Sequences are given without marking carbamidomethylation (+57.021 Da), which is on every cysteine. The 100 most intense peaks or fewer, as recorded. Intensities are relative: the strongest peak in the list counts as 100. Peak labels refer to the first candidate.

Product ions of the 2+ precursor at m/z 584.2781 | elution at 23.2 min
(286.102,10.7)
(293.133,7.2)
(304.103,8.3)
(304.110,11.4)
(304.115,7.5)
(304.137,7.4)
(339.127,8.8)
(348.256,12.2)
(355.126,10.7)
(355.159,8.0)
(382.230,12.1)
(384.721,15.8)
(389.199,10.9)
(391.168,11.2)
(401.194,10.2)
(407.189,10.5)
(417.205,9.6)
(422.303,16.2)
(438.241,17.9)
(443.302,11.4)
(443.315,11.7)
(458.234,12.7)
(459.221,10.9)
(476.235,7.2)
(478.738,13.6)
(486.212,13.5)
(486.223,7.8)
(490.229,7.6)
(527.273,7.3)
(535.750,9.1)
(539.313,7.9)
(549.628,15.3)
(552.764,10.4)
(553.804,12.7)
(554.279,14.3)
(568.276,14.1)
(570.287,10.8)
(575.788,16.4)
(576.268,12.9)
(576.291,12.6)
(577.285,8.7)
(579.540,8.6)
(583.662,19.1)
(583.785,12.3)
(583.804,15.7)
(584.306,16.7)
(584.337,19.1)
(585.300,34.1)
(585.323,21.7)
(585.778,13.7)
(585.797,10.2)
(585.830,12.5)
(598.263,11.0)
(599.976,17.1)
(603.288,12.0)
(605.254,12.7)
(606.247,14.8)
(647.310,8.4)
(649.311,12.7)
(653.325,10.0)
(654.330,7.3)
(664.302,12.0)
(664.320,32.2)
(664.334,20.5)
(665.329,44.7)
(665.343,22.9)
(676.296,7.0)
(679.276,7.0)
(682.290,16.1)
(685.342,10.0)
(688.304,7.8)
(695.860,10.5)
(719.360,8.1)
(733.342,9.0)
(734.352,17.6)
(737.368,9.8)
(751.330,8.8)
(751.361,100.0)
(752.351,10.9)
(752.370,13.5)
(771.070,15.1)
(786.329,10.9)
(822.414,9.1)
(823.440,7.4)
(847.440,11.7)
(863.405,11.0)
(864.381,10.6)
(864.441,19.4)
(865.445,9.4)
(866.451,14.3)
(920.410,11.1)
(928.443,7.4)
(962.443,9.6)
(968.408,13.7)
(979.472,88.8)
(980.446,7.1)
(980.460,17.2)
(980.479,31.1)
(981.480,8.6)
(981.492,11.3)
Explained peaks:
- b3-H2O, 286.102
- b3, 304.115
- a4, 389.199
- b4, 417.205
- y3, 438.241
- b5-H2O, 486.223
- y5-NH3, 647.310
- y5, 664.334
- y6-H2O, 733.342
- y6, 751.361
- y6 iso1, 752.370
- y7, 864.441
- y7 iso1, 865.445
- y8-NH3, 962.443
- y8, 979.472
- y8 iso1, 980.479
- y8 iso2, 981.480
Candidate sequences:
- STDLSPEYQK 0.99
Modifications: none
Molecular formula: C50H78N12O20
Error: -3.3 ppm
Explained intensity: 27%
Bonds covered: 5 of 9
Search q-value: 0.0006
Protein: Uncharacterized protein (NEF87_003829, A0ABY6HVL2)
Location: 331-340
Residues whose order the peaks leave open: S1-T2, P6-E7, Y8-K10

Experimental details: Species sampled: Candidatus Lokiarchaeum ossiferum. Conditions of this sample: material: formaldehyde-crosslinked cell lysate; treatment: anti-Lokiactin antibody pull-down; extract: immunoprecipitation, on-bead digest. The protein sample was treated with trypsin for digestion. MS/MS acquired on timsTOF HT.